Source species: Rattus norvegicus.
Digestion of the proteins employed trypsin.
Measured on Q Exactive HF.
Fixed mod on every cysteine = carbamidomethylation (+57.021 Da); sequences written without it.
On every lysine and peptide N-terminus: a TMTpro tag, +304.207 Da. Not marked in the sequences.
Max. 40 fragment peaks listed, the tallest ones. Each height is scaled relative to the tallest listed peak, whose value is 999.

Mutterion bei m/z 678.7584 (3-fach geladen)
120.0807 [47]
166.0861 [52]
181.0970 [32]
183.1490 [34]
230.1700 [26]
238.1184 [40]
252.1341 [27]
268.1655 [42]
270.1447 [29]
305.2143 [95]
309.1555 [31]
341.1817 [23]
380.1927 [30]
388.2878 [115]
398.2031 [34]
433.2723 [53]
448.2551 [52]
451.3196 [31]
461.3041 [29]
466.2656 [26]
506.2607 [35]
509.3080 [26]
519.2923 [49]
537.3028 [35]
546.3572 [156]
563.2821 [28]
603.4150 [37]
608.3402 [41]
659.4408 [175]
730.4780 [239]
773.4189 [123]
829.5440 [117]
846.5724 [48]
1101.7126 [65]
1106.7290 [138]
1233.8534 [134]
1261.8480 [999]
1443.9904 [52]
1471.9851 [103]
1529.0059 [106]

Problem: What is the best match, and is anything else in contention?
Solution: GALLAVKPLGPTAAF (confident)

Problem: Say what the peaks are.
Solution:
y_1: 166.09
y_5: 506.26
y_6: 563.28
y_8: 773.42
b_2: 433.27
b_3: 546.36
b_4: 659.44
b_5: 730.48
b_6: 829.54
b_7: 1261.85
b_9: 1471.99
b_10: 1529.01
a_7: 1233.85
a_9: 1443.99
internal PTA-H2O: 252.13
internal PLG: 268.17
internal PTA: 270.14
internal PTAA: 341.18
internal PLGPT: 466.27
internal PLGPTA: 537.30
internal AVK: 603.42
imm F: 120.08
intact tag: 305.21

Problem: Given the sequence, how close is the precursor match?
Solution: The theoretical m/z is 678.7584, which gives an error of 0.0 ppm.

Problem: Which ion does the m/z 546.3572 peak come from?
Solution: m/z 546.3572 corresponds to b_3, i.e. the first 3 residues (GAL), charge 1+.

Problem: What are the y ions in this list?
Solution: y1, y5, y6 and y8.